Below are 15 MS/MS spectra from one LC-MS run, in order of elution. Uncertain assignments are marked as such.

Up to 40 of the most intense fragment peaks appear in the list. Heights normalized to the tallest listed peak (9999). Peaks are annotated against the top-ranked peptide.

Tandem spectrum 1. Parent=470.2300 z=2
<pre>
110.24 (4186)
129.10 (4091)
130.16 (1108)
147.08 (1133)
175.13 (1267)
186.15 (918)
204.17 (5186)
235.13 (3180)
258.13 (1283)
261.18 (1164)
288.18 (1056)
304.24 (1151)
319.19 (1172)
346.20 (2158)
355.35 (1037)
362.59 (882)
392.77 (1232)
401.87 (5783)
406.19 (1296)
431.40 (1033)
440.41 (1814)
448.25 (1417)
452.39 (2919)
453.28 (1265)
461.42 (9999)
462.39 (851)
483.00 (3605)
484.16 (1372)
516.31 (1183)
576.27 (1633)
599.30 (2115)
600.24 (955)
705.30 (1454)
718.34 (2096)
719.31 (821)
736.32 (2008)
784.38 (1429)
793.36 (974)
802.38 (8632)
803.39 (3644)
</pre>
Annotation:
129.10 y1-H2O
147.08 y1
186.15 y2-H2O
204.17 y2
235.13 b2
319.19 y3
346.20 b3-H2O
401.87 y7^2+
448.25 y4
461.42 prec-H2O^2+
576.27 y5
705.30 y6
718.34 b6-H2O
736.32 b6
784.38 y7-H2O
793.36 b7
802.38 y7
803.39 y7 isotope
Matches:
1. HPEKEDGK (0.99)
Modified residues: none | Calculated monoisotopic mass: 938.4458 Da | Cleavages seen: 7 of 7 | Protein: Complement C3 (C3, P01024) | Stretches of unproven order: none

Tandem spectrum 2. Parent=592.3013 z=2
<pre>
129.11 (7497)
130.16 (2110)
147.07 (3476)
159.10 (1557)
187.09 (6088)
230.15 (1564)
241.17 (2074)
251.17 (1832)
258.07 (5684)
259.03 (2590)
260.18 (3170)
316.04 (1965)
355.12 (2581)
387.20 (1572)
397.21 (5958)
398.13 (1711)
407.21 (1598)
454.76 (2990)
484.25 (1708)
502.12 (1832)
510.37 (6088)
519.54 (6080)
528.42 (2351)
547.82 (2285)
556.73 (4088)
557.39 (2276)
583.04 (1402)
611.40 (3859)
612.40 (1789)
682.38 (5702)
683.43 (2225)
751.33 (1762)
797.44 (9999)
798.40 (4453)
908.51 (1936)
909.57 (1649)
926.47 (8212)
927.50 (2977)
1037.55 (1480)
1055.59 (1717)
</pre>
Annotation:
129.11 b2 or y1-H2O
147.07 y1
230.15 a3
258.07 b3
260.18 y2
387.20 b4
397.21 y3
398.13 y3 isotope
502.12 b5
510.37 y4
528.42 y9^2+
547.82 y10-H2O^2+
556.73 y10^2+
611.40 y5
612.40 y5 isotope
682.38 y6
683.43 y6 isotope
797.44 y7
798.40 y7 isotope
908.51 y8-H2O
926.47 y8
927.50 y8 isotope
1037.55 b10 or y9-H2O
1055.59 y9
Matches:
1. AGEQ(deam)DATIHLK (0.98)
Modified residues: deamidation on Q4 | Calculated monoisotopic mass: 1182.5881 Da | Cleavages seen: 10 of 10 | Protein: Neural cell adhesion molecule 1 (NCAM1, P13591) | Stretches of unproven order: none

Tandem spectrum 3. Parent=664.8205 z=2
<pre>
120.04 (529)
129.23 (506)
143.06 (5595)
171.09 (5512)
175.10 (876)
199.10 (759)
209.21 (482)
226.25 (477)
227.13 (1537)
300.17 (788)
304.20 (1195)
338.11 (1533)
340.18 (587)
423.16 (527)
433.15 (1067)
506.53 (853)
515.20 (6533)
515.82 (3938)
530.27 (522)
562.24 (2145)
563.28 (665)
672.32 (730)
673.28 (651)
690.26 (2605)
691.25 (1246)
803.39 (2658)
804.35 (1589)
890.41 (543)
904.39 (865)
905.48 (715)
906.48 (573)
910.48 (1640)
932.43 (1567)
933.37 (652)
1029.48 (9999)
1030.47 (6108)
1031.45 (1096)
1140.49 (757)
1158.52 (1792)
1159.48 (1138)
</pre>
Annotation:
143.06 a2
171.09 b2
175.10 y1
300.17 b3
304.20 y2
433.15 y3
506.53 y8-H2O^2+
515.20 y8^2+
562.24 y4
563.28 y4 isotope
672.32 y5-H2O
690.26 y5
691.25 y5 isotope
803.39 y6
804.35 y6 isotope
932.43 y7
933.37 y7 isotope
1029.48 y8
1030.47 y8 isotope
1140.49 y9-H2O
1158.52 y9
1159.48 y9 isotope
Matches:
1. AVEPQ(deam)LQEEER (0.75)
2. AVEPQLQ(deam)EEER (0.15)
These differ only in where the modification sits.
Protein: Phospholipid transfer protein (PLTP, P55058)

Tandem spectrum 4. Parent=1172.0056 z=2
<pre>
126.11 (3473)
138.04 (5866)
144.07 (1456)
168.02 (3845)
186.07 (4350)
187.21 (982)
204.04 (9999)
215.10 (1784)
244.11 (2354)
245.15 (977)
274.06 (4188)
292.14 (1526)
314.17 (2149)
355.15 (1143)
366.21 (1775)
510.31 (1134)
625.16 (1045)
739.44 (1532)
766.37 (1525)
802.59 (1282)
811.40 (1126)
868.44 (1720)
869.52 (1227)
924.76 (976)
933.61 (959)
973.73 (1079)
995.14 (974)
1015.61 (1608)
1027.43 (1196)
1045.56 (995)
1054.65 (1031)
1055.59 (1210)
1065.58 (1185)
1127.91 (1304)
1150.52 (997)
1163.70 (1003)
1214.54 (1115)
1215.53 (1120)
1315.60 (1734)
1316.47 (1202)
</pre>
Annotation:
215.10 b2
244.11 y2
314.17 b3
355.15 y3-H2O
510.31 y4
739.44 y6
868.44 y7
869.52 y7 isotope
1015.61 y17^2+
1054.65 y9
1214.54 y10
1315.60 y11
1316.47 y11 isotope
Matches:
1. VDVYDEGSYTC(cam)SVQ(deam)TQHEPK (0.95)
2. VDVYDEGSYTC(cam)SVQTQ(deam)HEPK (0.05)
These differ only in where the modification sits.
Modified residues: carbamidomethylation on C11 and deamidation on Q14 | Calculated monoisotopic mass: 2342.0009 Da | Cleavages seen: 9 of 19 | Protein: Limbic system-associated membrane protein (LSAMP, Q13449) | Stretches of unproven order: V1-D2, Y4-Y9, S12-V13, T15-Q16, H17-E18, P19-K20

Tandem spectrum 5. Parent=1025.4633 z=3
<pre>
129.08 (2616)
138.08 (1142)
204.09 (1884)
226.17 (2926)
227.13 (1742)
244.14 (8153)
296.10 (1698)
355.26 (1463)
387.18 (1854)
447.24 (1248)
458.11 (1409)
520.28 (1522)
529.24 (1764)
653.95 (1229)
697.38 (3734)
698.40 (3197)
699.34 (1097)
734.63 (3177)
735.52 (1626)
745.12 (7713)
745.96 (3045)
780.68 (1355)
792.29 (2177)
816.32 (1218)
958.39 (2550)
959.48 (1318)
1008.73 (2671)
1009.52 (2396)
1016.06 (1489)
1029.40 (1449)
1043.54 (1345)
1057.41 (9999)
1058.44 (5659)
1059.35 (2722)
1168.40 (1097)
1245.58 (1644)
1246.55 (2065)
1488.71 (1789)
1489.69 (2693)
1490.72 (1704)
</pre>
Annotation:
129.08 y1-H2O
226.17 y2-H2O
244.14 y2
355.26 y3-H2O
387.18 b3-H2O
520.28 b4
529.24 b8^2+
698.40 y6
699.34 y6 isotope
745.12 y13^2+
780.68 y14^2+
816.32 y15^2+
958.39 b7
959.48 b7 isotope
1008.73 y18^2+
1016.06 b17^2+
1029.40 a8
1043.54 y9
1057.41 b8
1489.69 y13
1490.72 y13 isotope
Matches:
1. KLYDYC(cam)DVPQC(cam)AAPSFDC(cam)GKPQ(deam)VEPK picked at isotope +1 (0.85)
Modified residues: carbamidomethylation on C6, carbamidomethylation on C11, carbamidomethylation on C18 and deamidation on Q22 | Calculated monoisotopic mass: 3072.3667 Da | Cleavages seen: 9 of 25 | Protein: Plasminogen (PLG, P00747) | Stretches of unproven order: K1-D4, Y5-D7, P9-C11, P14-D17, C18-K20, P21-E24, P25-K26

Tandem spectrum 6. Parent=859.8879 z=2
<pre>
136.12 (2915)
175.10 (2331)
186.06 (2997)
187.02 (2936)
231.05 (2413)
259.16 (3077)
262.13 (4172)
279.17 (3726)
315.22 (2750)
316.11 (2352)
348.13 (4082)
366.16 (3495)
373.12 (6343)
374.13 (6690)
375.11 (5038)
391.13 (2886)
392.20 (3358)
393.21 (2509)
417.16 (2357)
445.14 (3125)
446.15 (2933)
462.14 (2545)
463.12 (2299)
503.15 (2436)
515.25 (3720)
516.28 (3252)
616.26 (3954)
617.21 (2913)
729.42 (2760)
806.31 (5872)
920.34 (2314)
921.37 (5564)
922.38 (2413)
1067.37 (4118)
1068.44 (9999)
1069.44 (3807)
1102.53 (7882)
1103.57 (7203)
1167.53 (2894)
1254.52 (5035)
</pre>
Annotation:
136.12 imm Y
175.10 y1
373.12 b3
503.15 y8^2+
515.25 y4
616.26 y5
617.21 b5
729.42 y6
1102.53 y9
Matches:
1. N(deam)PC(cam)Q(deam)DPYILTPENR (0.95)
Modified residues: deamidation on N1, carbamidomethylation on C3 and deamidation on Q4 | Calculated monoisotopic mass: 1717.7618 Da | Cleavages seen: 7 of 13 | Protein: EGF-containing fibulin-like extracellular matrix protein 1 (EFEMP1, Q12805) | Stretches of unproven order: N1-C3, Q4-D5, Y7-I8, P11-N13

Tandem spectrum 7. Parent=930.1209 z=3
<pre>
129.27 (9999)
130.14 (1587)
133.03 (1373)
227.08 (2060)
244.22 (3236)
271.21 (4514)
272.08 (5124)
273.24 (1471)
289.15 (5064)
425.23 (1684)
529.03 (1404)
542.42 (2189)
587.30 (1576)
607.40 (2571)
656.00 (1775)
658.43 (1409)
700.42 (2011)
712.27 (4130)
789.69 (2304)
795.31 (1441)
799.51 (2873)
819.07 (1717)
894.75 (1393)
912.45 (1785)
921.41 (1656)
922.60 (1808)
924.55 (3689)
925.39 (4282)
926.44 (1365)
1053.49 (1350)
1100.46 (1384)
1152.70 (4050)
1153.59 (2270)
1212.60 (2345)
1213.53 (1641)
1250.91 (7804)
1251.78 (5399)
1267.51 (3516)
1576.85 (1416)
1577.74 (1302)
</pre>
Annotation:
133.03 a1
271.21 b2-H2O
272.08 b2-NH3
289.15 b2
542.42 b9^2+
700.42 b6
712.27 y5
819.07 b14^2+
925.39 y7
926.44 y7 isotope
1053.49 y8
1152.70 y19^2+
1212.60 b10
1213.53 b10 isotope
1250.91 y21^2+
1267.51 y10
1576.85 y13
1577.74 y13 isotope
Matches:
1. C(cam)KPVNTFVHEPLVDVQNVC(cam)FQ(deam)EK (0.80)

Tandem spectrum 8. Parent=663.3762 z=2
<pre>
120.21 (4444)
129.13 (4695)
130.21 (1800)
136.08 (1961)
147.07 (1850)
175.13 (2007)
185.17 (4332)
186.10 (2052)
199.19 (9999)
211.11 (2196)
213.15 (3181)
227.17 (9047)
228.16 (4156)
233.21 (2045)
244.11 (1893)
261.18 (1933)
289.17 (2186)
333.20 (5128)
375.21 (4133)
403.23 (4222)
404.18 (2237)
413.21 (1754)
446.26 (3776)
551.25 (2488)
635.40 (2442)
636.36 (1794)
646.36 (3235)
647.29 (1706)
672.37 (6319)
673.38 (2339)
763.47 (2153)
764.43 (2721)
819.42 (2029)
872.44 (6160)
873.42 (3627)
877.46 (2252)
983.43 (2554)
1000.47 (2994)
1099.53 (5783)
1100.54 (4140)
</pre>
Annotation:
129.13 y1-H2O
147.07 y1
199.19 a2
227.17 b2
446.26 y3
672.37 y5
673.38 y5 isotope
872.44 y7
873.42 y7 isotope
983.43 y8-NH3
1000.47 y8
1099.53 y9
1100.54 y9 isotope
Matches:
1. IIVQAQ(deam)PEWLK (0.90)
Modified residues: deamidation on Q6 | Calculated monoisotopic mass: 1324.7391 Da | Cleavages seen: 6 of 10 | Protein: Contactin-2 (CNTN2, Q02246) | Stretches of unproven order: A5-Q6, P7-E8, W9-L10

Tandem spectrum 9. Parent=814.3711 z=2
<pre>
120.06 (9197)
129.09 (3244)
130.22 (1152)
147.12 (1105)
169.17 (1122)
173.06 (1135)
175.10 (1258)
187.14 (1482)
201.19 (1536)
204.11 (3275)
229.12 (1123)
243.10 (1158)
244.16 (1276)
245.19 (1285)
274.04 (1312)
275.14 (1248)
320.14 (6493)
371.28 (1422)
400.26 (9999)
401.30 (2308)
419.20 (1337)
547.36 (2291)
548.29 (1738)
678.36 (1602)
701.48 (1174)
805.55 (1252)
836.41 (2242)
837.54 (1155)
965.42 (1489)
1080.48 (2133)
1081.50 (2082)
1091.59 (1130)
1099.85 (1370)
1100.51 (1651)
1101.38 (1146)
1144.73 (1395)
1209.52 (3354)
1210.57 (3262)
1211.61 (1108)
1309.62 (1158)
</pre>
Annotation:
120.06 imm F
129.09 y1-H2O
147.12 y1
173.06 b2
187.14 y2-NH3
204.11 y2
320.14 b3
400.26 y4
401.30 y4 isotope
419.20 b4
547.36 y5
678.36 y6
805.55 prec-H2O^2+
836.41 y8
837.54 y8 isotope
965.42 y9
1080.48 y10
1209.52 y11
Matches:
1. DGFVQ(deam)DEGTMFPVGK (0.98)
Modified residues: deamidation on Q5 | Calculated monoisotopic mass: 1626.7236 Da | Cleavages seen: 11 of 14 | Protein: Complement component C7 (C7, P10643) | Stretches of unproven order: D1-G2, G8-T9, P12-V13

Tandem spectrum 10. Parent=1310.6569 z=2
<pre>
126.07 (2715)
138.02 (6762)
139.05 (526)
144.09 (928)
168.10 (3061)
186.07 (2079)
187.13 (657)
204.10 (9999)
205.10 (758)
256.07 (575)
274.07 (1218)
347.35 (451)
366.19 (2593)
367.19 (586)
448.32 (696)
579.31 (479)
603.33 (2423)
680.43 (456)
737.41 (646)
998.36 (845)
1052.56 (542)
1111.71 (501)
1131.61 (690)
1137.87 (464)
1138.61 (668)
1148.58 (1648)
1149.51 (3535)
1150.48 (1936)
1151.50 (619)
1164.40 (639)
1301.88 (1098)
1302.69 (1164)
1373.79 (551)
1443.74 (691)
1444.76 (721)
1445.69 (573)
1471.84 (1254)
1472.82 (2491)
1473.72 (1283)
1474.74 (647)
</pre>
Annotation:
347.35 y3
448.32 y4
579.31 y5
680.43 y6
737.41 y7
1052.56 y9
1131.61 y10-H2O
1138.61 b9
1149.51 y10
1150.48 y10 isotope
1443.74 a12
1471.84 b12
Matches:
1. RKAFC(cam)SFQIYAVPWQ(deam)GTMTLSK (0.75)
2. RKAFC(cam)SFQ(deam)IYAVPWQGTMTLSK (0.05)
These differ only in where the modification sits.
Protein: Cystatin-C (CST3, P01034)

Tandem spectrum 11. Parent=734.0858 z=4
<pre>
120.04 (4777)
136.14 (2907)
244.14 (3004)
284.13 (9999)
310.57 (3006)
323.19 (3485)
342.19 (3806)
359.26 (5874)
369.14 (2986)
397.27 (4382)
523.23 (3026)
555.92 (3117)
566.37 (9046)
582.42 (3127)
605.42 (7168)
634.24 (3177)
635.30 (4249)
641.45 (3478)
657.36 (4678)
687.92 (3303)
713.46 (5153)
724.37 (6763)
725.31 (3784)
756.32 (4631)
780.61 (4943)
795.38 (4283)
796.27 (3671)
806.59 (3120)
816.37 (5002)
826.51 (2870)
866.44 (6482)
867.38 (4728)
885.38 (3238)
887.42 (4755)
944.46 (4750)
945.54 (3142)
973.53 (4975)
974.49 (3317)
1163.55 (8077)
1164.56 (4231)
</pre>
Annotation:
120.04 imm F
582.42 y11^2+
641.45 b6
687.92 b12^2+
724.37 y6
725.31 y6 isotope
780.61 y15^2+
795.38 y7
866.44 y8
1163.55 y11
1164.56 y11 isotope
Matches:
1. SHCIAEVENDEM(ox)PADLPSLAADFVESK (0.40)
2. SH(ox)CIAEVENDEMPADLPSLAADFVESK (0.15)
These differ only in where the modification sits.

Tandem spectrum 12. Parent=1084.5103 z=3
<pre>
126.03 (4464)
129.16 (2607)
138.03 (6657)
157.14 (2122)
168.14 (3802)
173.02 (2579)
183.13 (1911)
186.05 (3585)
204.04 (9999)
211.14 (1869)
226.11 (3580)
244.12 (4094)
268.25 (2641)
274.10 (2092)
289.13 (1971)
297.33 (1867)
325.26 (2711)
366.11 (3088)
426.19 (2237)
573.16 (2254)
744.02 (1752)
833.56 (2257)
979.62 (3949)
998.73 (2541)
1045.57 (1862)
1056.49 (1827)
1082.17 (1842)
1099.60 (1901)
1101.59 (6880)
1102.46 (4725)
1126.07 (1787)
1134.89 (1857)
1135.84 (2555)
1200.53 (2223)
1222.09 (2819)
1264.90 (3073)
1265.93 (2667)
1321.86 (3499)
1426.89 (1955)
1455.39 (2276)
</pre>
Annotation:
129.16 a2
157.14 b2
226.11 b3-H2O
244.12 b3
289.13 y2
325.26 b4-H2O
426.19 y3
573.16 y4
833.56 y6
1045.57 y8
1134.89 y19^2+
1264.90 y22^2+
1321.86 y23^2+
1426.89 y25^2+
1455.39 y26^2+
Matches:
1. GVSVGPILSSSASDIFC(cam)DNENGPN(deam)FLFHNR (0.50)
2. GVSVGPILSSSASDIFC(cam)DNEN(deam)GPNFLFHNR (0.35)
These differ only in where the modification sits.
Protein: Cartilage acidic protein 1 (CRTAC1, Q9NQ79)

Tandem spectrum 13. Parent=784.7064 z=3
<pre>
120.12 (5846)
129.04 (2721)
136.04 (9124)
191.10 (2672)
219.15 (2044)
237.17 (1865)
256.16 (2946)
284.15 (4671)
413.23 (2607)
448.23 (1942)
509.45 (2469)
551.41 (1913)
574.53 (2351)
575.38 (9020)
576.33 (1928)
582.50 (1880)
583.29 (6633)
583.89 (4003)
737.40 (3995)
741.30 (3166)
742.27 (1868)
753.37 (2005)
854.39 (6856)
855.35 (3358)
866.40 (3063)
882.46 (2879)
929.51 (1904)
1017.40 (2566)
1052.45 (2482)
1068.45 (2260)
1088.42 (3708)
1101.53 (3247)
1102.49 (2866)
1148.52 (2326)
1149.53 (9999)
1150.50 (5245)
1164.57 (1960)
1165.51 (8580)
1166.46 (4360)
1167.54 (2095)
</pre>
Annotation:
120.12 imm F
129.04 y1-H2O
136.04 imm Y
191.10 a2
219.15 b2
448.23 y4
509.45 b8^2+
583.29 y10^2+
741.30 b6
742.27 b6 isotope
753.37 y7
854.39 b7
855.35 b7 isotope
882.46 y8
1017.40 b8
1068.45 y9
1088.42 b9
1148.52 y10-NH3
1165.51 y10
1166.46 y10 isotope
Matches:
1. AFC(cam)SFQIYAVPWQ(deam)GTM(ox)TLSK (0.65)
2. AFC(cam)SFQIYAVP(ox)WQ(deam)GTMTLSK (0.25)
These differ only in where the modification sits.
Protein: Cystatin-C (CST3, P01034)

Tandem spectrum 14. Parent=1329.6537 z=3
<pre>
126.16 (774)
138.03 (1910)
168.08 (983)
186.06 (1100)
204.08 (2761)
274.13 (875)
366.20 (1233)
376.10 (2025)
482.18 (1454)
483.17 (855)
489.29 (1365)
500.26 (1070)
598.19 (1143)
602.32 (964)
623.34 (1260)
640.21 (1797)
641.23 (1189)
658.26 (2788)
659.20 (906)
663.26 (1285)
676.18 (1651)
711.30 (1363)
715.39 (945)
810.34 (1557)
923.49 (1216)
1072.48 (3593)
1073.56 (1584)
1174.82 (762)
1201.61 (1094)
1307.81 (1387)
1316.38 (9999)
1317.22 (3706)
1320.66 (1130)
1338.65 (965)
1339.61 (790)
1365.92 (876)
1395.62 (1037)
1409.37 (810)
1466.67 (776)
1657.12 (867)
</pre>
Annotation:
204.08 a3
376.10 y3
489.29 y4
602.32 y5
658.26 b8-H2O
676.18 b8
715.39 y6
1072.48 y9
1073.56 y9 isotope
1174.82 y21^2+
1201.61 y10
1316.38 y24^2+
1320.66 y11-H2O
1338.65 y11
1365.92 y25^2+
1395.62 y12
1409.37 y26^2+
1466.67 y13
Matches:
1. SSGTGQGTPFSYSVPGQ(deam)ANEIVLLEAGHEPMELLINDK (0.45)
2. SSGTGQGTPFSYSVPGQAN(deam)EIVLLEAGHEPMELLINDK (0.30)
3. SSGTGQGTPFSYSVPGQANEIVLLEAGHEPMELLINDK picked at isotope +1 (0.10)

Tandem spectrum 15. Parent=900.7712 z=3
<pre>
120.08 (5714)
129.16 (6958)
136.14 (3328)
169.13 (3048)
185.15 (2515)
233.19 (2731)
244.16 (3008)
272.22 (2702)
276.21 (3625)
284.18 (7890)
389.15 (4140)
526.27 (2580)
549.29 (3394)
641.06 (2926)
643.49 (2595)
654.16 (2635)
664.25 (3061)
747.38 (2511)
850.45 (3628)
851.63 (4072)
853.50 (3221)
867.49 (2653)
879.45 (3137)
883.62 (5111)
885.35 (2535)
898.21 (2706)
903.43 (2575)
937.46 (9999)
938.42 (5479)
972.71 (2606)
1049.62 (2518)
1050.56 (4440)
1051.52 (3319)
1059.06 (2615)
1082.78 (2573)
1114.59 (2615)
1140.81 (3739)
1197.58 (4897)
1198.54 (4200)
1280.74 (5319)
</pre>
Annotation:
120.08 imm F
136.14 imm Y
272.22 y2
549.29 y4
664.25 y5
850.45 y7
903.43 b8
937.46 y8
938.42 y8 isotope
972.71 y16^2+
1050.56 y9
1051.52 y9 isotope
1114.59 b10
1197.58 y10
1198.54 y10 isotope
Matches:
1. EEPVSLTFPNPYQFISSVDYNPR picked at isotope +1 (0.90)
Modified residues: none | Calculated monoisotopic mass: 2698.2915 Da | Cleavages seen: 10 of 22 | Protein: Adhesion G protein-coupled receptor L1 (ADGRL1, O94910) | Stretches of unproven order: E1-T7, P9-N10, P11-Q13, S17-V18, Y20-N21, P22-R23

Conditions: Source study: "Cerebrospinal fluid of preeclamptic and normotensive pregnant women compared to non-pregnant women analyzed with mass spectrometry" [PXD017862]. The sample was taken from Homo sapiens. The study asks whether pregnancy-related proteins in cerebrospinal fluid are associated with preeclampsia. CSF collected at spinal anesthesia from preeclamptic women, normotensive pregnant women and non-pregnant women was compared by label-free proteomics. CSF (1 mL) taken before anesthetic administration, centrifuged within one hour, stored at -80 °C; label-free LC-MS/MS on an Orbitrap Fusion Lumos. Sample conditions: material: cerebrospinal fluid; clinical group: non-pregnant. The digest was prepared with trypsin. These are HCD spectra acquired on Orbitrap Fusion Lumos. MS2 resolution: low (0.5 m/z tolerance).